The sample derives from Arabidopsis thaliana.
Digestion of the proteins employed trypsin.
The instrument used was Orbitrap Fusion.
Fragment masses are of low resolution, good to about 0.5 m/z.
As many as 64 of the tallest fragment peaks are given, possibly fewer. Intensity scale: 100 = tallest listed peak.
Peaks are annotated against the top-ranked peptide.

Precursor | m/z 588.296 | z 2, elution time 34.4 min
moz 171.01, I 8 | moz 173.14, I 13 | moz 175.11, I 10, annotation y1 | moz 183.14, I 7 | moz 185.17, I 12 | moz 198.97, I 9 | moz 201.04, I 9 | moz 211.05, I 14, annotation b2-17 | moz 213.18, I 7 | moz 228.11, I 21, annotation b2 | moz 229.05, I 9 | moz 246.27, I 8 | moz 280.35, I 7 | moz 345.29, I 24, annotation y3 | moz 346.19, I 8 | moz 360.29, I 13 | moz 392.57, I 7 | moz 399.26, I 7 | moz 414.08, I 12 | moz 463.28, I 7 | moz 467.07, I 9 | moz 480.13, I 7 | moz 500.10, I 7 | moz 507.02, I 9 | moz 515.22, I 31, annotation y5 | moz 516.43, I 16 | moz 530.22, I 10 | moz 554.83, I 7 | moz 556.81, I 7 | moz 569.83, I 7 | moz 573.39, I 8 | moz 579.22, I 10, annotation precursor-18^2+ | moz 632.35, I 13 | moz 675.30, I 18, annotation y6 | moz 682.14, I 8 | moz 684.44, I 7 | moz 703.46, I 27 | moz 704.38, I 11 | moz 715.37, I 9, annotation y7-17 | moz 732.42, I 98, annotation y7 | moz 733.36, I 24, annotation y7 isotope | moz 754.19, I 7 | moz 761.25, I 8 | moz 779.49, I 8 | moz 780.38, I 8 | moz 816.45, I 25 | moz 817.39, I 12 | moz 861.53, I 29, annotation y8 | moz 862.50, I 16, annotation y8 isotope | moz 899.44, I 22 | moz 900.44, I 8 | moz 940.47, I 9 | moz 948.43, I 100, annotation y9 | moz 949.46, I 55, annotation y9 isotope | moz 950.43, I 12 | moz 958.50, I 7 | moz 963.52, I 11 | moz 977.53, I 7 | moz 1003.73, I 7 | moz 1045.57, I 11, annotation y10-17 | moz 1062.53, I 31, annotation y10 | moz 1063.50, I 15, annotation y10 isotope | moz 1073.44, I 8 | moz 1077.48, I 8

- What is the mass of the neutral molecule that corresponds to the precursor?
  With 1.00728 as the proton mass, (m/z − 1.00728) × 2 = 1174.577 Da.

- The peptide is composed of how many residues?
  11 residues.

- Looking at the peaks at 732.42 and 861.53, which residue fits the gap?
  The match is glutamate (E): gap 129.11, residue mass 129.04.

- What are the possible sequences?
  LNSEGC(cam)GLGIR - 99%

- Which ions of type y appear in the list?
  y1, y3, y5, y6, y7, y8, y9 and y10.

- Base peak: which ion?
  What appears at m/z 948.43 is y9, namely the last 9 residues (SEGCGLGIR), charge 1+.